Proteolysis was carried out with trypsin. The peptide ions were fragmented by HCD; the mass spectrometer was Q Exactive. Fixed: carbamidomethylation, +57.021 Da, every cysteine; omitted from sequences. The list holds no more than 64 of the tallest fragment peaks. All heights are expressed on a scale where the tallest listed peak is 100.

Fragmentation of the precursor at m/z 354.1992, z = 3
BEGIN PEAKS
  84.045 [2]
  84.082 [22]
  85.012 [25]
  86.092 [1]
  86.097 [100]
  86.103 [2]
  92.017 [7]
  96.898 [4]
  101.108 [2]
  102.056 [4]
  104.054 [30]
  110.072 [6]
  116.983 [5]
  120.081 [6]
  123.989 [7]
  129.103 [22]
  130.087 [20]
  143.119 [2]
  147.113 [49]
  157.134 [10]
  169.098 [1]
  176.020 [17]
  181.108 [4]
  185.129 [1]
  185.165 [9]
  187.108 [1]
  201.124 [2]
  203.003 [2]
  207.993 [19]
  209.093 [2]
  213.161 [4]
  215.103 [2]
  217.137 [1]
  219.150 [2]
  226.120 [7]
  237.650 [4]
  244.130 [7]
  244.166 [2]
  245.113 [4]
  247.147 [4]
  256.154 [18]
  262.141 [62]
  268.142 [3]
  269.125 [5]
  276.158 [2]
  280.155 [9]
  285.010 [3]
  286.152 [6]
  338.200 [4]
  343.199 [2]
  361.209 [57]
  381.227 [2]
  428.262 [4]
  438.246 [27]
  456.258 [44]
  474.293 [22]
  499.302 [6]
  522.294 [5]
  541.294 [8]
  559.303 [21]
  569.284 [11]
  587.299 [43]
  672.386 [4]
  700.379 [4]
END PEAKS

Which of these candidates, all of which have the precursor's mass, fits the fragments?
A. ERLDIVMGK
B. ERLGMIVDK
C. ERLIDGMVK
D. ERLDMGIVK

The answer is B, ERLGMIVDK. Totals of matched b and y ions: 2 for A, 10 for B, 2 for C and 2 for D.

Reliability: near certain, 99%
Labelled peaks:
  84.045 imm. E-H2O
  84.082 imm. K-NH3
  86.097 imm. L/I
  101.108 imm. K
  102.056 a1+
  104.054 imm. M
  129.103 y1-H2O+
  130.087 y1-NH3+
  147.113 y1+
  181.108 y3++
  185.165 IV-CO internal
  187.108 VD-CO internal
  213.161 IV internal
  215.103 VD internal
  237.650 y4++
  244.130 y2-H2O+
  245.113 y2-NH3+
  262.141 y2+
  268.142 b2-H2O+
  269.125 b2-NH3+
  286.152 b2+
  343.199 y3-H2O+
  361.209 y3+
  381.227 b3-H2O+
  428.262 a4+
  438.246 b4-H2O+
  456.258 b4+
  474.293 y4+
  559.303 a5+
  569.284 b5-H2O+
  587.299 b5+
  672.386 a6+
  700.379 b6+